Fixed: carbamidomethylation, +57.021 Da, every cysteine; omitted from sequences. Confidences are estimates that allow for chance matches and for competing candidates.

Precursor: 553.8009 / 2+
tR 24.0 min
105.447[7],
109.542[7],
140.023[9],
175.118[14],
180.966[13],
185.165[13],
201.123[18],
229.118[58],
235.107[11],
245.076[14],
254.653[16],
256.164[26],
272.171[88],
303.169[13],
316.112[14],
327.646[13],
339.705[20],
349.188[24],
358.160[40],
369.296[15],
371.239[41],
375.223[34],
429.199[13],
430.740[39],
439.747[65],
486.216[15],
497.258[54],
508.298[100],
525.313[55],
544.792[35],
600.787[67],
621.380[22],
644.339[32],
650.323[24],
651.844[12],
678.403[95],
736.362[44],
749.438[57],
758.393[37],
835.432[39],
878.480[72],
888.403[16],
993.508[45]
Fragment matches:
  175.118 y1
  272.171 y2
  371.239 y3
  508.298 y4
  621.380 y5
  678.403 y6
  339.705 y6^2
  749.438 y7
  375.223 y7^2
  878.480 y8
  439.747 y8^2
  993.508 y9
  497.258 y9^2
  229.118 b2
  358.160 b3
  429.199 b4
  486.216 b5
  736.362 b7
  835.432 b8
  430.740 y8-H2O^2
  201.123 a2
  544.792 precursor-H2O^2
  245.076 internal DE
  316.112 internal DEA
Rank 1: LDEAGIHVPR (0.99)
Mods: none; Molecular formula: C48H79N15O15; Theoretical neutral mass: 1105.5880 Da; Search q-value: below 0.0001; Taxon: Ferrimicrobium acidiphilum; Precursor neutral mass: 1105.587 Da; Cleavage: one end was not made by the enzyme; Order not shown by the fragments: none

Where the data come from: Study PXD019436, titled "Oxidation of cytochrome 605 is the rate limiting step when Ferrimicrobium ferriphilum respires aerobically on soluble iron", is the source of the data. Sample: Ferrimicrobium acidiphilum DSM 19497. The sample: strain: DSM 19497; material: cells. Digestion was done with trypsin. The spectra come from Orbitrap Fusion, and fragmentation was by HCD.